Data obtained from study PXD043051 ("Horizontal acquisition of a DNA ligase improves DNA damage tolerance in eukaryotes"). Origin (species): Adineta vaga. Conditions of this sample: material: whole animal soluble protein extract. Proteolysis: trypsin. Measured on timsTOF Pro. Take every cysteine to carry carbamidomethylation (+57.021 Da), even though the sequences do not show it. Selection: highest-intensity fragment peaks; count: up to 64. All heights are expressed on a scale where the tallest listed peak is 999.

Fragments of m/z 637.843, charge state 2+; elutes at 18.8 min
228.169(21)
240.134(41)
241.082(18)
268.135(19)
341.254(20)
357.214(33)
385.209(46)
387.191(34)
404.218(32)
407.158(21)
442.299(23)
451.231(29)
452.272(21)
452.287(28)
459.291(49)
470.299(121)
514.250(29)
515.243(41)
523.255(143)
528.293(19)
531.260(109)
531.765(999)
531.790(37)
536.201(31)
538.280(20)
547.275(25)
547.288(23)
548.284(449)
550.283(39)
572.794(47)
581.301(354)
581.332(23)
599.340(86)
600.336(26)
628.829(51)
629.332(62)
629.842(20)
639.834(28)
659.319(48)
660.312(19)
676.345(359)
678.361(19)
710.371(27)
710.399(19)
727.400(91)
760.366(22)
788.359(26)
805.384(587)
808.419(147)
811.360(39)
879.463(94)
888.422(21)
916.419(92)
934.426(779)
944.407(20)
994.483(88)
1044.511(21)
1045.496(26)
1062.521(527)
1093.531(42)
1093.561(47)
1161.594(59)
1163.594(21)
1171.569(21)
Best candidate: IVKEEQPFER - 99%
Elemental formula: C57H91N15O18
Explained intensity: 82%
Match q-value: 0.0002
Order taken from the database: F8-R10
Matched peaks:
- y3, 451.231
- y4, 548.284
- y5, 676.345
- y6, 805.384
- y7, 934.426
- y8, 1062.521
- y8++, 531.765
- y9, 1161.594
- y9++, 581.301
- b3, 341.254
- b4, 470.299
- b5, 599.340
- b6, 727.400
- y4-NH3, 531.260
- y5-NH3, 659.319
- y6-NH3, 788.359
- y7-H2O, 916.419
- y8-H2O, 1044.511
- y8-NH3, 1045.496
- y8-NH3++, 523.255
- y9-NH3++, 572.794
- b4-H2O, 452.287
- b5-H2O, 581.332
- b6-NH3, 710.371
- b7-NH3++, 404.218
- p-H2O++, 628.829
- p-NH3++, 629.332
- internal VK, 228.169
- internal VKE, 357.214
- internal KEE, 387.191
- internal KEEQ, 515.243